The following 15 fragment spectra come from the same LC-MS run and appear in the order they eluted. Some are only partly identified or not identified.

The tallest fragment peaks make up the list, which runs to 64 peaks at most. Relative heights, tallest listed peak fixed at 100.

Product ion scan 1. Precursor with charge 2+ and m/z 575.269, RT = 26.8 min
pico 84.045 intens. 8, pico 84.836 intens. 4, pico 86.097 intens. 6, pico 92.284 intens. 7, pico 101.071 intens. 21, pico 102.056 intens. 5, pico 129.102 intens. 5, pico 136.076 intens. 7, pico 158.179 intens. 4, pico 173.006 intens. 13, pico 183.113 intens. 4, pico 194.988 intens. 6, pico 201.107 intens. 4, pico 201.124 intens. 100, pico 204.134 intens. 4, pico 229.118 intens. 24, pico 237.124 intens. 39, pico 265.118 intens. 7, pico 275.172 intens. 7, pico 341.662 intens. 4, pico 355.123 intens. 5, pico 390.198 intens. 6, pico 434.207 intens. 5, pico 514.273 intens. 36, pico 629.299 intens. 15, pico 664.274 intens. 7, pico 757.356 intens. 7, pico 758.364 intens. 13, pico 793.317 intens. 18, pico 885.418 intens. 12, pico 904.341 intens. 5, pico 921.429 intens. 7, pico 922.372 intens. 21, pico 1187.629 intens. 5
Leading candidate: TYQQDPANGR [probable, 90%]
What each peak is:
mz,ion
84.05,Imm-Q-NH3
101.07,Imm-Q
136.08,Imm-Y
237.12,a(2)
265.12,b(2)
434.21,y(8)-H2O++
514.27,y(5)
629.30,y(6)
757.36,y(7)
885.42,y(8)

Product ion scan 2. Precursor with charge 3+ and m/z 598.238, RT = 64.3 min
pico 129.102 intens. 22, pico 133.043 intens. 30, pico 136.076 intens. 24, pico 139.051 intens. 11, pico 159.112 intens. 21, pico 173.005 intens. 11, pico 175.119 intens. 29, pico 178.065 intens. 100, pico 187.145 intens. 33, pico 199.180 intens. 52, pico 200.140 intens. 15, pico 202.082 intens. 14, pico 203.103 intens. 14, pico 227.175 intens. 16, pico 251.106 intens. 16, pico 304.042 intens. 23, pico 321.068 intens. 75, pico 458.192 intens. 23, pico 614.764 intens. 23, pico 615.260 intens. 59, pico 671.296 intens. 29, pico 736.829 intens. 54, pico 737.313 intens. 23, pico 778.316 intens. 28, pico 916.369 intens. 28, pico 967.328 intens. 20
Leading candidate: C[Carbamidomethyl]C[Carbamidomethyl]MLGNAAHC[Carbamidomethyl]EQADR [probable, 90%]
What each peak is:
mz,ion
133.04,a(1)
175.12,y(1)
321.07,b(2)
458.19,y(7)++
614.76,y(11)++
671.30,y(12)++
736.83,y(13)++
778.32,y(6)

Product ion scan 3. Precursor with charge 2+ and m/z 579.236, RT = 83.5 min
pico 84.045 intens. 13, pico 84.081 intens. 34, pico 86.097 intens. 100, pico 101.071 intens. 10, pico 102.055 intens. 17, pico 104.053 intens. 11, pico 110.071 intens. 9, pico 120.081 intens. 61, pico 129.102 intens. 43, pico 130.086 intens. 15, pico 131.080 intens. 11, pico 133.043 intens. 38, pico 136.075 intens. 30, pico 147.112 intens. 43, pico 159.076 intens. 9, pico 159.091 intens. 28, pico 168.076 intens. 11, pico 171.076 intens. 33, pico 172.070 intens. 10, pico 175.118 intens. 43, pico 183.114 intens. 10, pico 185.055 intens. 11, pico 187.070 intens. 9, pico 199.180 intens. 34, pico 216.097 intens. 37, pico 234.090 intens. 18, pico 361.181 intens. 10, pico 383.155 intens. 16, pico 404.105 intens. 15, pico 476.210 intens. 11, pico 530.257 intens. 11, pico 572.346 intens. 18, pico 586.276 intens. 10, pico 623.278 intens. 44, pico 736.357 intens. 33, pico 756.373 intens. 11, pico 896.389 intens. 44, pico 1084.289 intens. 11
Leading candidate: C[Carbamidomethyl]TC[Carbamidomethyl]LFDADR [probable, 90%]
What each peak is:
mz,ion
86.10,Imm-L/I
120.08,Imm-F
133.04,a(1)
159.08,internal DA-CO
175.12,y(1)
187.07,internal DA
234.09,a(2)
361.18,y(3)
404.11,b(3)-H2O
476.21,y(4)
623.28,y(5)
736.36,y(6)
896.39,y(7)

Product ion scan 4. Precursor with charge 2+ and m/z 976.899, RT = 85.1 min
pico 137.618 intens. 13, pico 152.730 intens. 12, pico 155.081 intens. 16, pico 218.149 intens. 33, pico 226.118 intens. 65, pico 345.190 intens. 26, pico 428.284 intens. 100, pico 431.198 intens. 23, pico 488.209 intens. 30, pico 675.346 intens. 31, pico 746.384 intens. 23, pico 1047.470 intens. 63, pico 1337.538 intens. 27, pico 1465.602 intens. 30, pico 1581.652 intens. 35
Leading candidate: GPAFDEC[Carbamidomethyl]EGEDASC[Carbamidomethyl]PIAK [probable, 90%]
What each peak is:
mz,ion
155.08,b(2)
218.15,y(2)
226.12,b(3)
428.28,y(4)
488.21,b(5)
675.35,y(6)
746.38,y(7)
1047.47,y(10)
1465.60,y(13)

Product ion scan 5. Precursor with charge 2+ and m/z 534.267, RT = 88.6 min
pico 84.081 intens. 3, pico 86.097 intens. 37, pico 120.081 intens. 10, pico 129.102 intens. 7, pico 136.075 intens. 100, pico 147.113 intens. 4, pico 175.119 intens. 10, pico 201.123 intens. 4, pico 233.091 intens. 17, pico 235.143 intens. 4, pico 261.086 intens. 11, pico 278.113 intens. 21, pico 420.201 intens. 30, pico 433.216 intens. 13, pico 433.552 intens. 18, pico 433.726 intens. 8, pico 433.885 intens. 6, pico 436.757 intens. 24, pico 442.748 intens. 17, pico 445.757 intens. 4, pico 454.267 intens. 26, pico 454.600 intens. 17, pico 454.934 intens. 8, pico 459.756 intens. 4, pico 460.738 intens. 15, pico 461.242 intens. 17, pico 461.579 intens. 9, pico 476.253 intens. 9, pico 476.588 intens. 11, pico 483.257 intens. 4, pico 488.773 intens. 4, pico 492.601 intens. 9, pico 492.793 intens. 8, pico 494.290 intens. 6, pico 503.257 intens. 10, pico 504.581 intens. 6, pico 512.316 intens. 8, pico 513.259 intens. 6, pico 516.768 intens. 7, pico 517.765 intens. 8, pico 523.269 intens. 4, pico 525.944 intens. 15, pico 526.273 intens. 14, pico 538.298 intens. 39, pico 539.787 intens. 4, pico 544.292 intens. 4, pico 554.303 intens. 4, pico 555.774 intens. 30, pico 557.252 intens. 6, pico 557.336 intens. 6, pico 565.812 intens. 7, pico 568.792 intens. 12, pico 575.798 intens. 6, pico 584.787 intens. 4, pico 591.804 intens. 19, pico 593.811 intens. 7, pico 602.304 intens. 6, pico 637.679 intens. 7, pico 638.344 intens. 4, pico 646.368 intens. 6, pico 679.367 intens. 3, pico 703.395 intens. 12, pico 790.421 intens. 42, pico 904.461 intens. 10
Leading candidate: YNSGLIGGMR [confident, 99%]
What each peak is:
mz,ion
86.10,Imm-L/I
136.08,Imm-Y
175.12,y(1)
261.09,b(2)-NH3
278.11,b(2)
420.20,y(4)
646.37,y(6)
703.40,y(7)
790.42,y(8)
904.46,y(9)

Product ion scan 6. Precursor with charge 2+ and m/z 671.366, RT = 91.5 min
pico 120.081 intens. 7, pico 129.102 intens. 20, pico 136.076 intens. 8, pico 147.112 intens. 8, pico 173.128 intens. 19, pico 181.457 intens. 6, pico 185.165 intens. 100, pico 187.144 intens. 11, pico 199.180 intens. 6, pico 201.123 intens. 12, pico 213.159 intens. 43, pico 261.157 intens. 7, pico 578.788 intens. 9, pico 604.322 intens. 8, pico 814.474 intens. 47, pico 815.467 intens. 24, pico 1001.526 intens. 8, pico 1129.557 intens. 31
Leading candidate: LVEDAPITIENK [probable, 90%]
What each peak is:
mz,ion
129.10,y(1)-H2O
147.11,y(1)
185.17,a(2)
213.16,b(2)
261.16,y(2)
604.32,y(5)
814.47,y(7)
1129.56,y(10)

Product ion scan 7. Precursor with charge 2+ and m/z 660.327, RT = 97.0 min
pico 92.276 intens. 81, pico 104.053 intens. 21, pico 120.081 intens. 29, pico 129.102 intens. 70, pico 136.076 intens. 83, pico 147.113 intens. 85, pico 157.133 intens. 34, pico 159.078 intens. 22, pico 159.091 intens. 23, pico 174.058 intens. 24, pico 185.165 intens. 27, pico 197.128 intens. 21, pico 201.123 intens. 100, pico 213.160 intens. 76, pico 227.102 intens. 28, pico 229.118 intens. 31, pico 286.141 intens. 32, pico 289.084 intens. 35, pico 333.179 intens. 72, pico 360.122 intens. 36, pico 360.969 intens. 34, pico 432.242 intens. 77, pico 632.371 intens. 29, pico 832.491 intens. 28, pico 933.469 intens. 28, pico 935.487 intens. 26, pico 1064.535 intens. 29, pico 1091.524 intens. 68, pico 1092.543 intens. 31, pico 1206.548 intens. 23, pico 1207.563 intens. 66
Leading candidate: IDGTDTWVVGEK [confident, 99%]
What each peak is:
mz,ion
129.10,y(1)-H2O
147.11,y(1)
159.09,Imm-W
201.12,a(2)
229.12,b(2)
286.14,b(3)
333.18,y(3)
432.24,y(4)
933.47,y(8)
1091.52,y(10)
1206.55,y(11)

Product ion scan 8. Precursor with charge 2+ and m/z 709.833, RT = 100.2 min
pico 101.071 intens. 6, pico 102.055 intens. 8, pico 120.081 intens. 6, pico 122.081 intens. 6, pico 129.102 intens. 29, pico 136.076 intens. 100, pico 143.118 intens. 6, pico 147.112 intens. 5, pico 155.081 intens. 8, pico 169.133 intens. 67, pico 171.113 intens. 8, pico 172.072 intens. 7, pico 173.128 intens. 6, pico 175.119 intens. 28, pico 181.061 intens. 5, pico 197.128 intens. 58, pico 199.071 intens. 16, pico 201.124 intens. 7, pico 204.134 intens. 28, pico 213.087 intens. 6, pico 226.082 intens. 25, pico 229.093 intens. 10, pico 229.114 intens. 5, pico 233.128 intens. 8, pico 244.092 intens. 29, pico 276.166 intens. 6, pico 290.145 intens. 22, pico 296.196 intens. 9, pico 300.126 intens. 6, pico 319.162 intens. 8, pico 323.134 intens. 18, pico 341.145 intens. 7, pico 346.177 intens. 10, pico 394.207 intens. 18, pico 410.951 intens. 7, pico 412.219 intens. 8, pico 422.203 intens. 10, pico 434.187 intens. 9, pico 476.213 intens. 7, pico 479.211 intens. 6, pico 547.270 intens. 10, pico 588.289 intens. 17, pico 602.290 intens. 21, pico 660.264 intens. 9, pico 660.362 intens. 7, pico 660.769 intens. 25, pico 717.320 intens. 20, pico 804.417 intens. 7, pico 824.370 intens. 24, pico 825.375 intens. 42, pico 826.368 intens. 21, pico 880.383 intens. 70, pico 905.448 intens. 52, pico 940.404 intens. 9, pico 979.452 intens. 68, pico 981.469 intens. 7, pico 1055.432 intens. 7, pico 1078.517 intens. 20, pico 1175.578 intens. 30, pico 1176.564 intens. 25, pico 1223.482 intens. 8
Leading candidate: ENPVVYDYYTR [confident, 99%]
What each peak is:
mz,ion
102.06,a(1)
136.08,Imm-Y
169.13,internal PV-CO
175.12,y(1)
197.13,internal PV
226.08,b(2)-H2O
244.09,b(2)
276.17,y(2)
296.20,internal PVV
323.13,b(3)-H2O
341.15,b(3)
422.20,b(4)-H2O
588.29,y(9)++
602.29,y(4)
717.32,y(5)
880.38,y(6)
979.45,y(7)
1078.52,y(8)
1175.58,y(9)

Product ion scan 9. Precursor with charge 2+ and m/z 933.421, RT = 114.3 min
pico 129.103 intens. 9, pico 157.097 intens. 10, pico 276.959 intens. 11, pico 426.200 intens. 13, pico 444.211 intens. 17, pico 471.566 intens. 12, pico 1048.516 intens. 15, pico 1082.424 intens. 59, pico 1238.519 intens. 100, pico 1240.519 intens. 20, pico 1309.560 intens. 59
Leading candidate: GVESAIAGVSGC[Carbamidomethyl]MGQDEAK [probable, 90%]
What each peak is:
mz,ion
129.10,a(2)
157.10,b(2)
426.20,b(5)-H2O
444.21,b(5)
1082.42,y(10)
1238.52,y(12)
1309.56,y(13)

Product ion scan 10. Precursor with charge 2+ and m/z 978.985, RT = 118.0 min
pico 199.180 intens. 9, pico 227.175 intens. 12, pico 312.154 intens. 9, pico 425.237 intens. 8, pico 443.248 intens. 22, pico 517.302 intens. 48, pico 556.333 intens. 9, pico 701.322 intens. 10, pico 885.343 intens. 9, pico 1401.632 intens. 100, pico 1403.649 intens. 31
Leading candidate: LLESLPEDEDAEVPSSVK [possible, 60%]
What each peak is:
mz,ion
199.18,a(2)
227.18,b(2)
425.24,b(4)-H2O
443.25,b(4)
517.30,y(5)
556.33,b(5)
701.32,y(13)++
1401.63,y(13)

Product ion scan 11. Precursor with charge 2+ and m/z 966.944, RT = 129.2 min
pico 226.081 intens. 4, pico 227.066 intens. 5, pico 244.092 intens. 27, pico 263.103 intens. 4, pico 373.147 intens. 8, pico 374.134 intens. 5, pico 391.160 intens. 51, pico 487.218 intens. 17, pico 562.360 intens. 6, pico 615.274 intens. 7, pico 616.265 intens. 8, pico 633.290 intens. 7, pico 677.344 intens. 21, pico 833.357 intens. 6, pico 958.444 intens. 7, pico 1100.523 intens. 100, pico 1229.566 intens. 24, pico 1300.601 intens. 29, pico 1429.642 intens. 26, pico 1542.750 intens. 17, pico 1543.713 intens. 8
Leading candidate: QDFLEAEPYYSQDTVK [probable, 90%]
What each peak is:
mz,ion
226.08,b(2)-H2O
227.07,b(2)-NH3
244.09,b(2)
263.10,internal DF
373.15,b(3)-H2O
374.13,b(3)-NH3
391.16,b(3)
487.22,b(4)-NH3
615.27,b(5)-H2O
616.27,b(5)-NH3
633.29,b(5)
677.34,y(6)
833.36,b(7)
1100.52,y(9)
1229.57,y(10)
1300.60,y(11)
1429.64,y(12)

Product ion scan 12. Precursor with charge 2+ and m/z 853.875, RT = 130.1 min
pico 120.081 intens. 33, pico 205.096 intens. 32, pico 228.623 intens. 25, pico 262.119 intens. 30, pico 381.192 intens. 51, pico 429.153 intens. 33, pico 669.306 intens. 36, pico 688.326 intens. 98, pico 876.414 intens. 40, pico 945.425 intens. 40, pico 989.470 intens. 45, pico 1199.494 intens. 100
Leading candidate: GFGFVC[Carbamidomethyl]YSTPEDATR [probable, 90%]
What each peak is:
mz,ion
120.08,Imm-F
205.10,b(2)
262.12,b(3)
688.33,y(6)
876.41,y(8)
1199.49,y(10)

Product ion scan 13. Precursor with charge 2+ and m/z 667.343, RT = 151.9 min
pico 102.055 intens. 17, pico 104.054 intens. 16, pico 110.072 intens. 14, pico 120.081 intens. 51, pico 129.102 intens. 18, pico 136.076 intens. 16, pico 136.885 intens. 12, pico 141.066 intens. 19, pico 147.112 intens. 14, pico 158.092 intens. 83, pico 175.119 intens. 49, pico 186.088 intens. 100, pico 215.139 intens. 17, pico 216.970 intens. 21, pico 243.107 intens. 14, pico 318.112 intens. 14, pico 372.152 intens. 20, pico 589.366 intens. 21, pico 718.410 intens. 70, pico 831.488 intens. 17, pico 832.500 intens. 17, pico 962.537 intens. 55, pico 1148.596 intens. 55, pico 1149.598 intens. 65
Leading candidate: NAGEMIESLTLR [confident, 99%]
What each peak is:
mz,ion
102.06,Imm-E
104.05,Imm-M
158.09,a(2)
175.12,y(1)
186.09,b(2)
215.14,internal LT
243.11,b(3)
318.11,internal GEM
372.15,b(4)
589.37,y(5)
718.41,y(6)
831.49,y(7)
962.54,y(8)
1148.60,y(10)
1149.60,y(10) 13C

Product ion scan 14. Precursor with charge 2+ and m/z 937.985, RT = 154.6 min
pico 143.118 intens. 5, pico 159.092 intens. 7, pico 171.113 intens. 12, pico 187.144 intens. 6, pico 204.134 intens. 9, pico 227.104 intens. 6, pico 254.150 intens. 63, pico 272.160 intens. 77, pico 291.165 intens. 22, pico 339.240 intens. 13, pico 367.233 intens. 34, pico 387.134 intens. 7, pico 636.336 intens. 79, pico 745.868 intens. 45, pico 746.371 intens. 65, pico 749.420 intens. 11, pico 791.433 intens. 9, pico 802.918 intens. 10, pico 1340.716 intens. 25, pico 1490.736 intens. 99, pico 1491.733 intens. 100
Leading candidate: GLTIPEC[Carbamidomethyl]QQVLPTFSGK [probable, 90%]
What each peak is:
mz,ion
143.12,a(2)
171.11,b(2)
204.13,y(2)
227.10,internal PE
254.15,b(3)-H2O
272.16,b(3)
291.17,y(3)
367.23,b(4)-H2O
387.13,internal PEC[Carbamidomethyl]
636.34,y(6)
745.87,y(13)++
746.37,y(13)++ 13C
749.42,y(7)
1490.74,y(13)
1491.73,y(13) 13C

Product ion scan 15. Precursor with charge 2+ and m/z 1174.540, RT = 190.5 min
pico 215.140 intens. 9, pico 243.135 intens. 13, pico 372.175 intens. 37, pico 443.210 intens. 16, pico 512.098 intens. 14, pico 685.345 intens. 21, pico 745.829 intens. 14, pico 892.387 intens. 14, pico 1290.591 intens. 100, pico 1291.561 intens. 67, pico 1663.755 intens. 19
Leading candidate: EIEIAEIEMPGLMNC[Carbamidomethyl]VEENK [probable, 90%]
What each peak is:
mz,ion
215.14,a(2)
243.14,b(2)
372.18,b(3)
685.35,b(6)
892.39,y(7)
1290.59,y(11)
1663.76,y(14)

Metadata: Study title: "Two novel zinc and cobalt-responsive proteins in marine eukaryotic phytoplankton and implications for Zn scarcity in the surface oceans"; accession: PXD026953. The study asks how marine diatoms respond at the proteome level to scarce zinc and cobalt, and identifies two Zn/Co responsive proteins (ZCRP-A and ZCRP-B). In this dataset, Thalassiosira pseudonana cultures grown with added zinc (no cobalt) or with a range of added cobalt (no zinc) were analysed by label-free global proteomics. Experimental condition: organism: Thalassiosira pseudonana; strain: CCMP1335; material: whole cells; treatment: zinc added (no cobalt); time: log phase; medium: EDTA-buffered trace metal seawater medium. Proteins were cut into peptides with trypsin. The instrument was Q Exactive.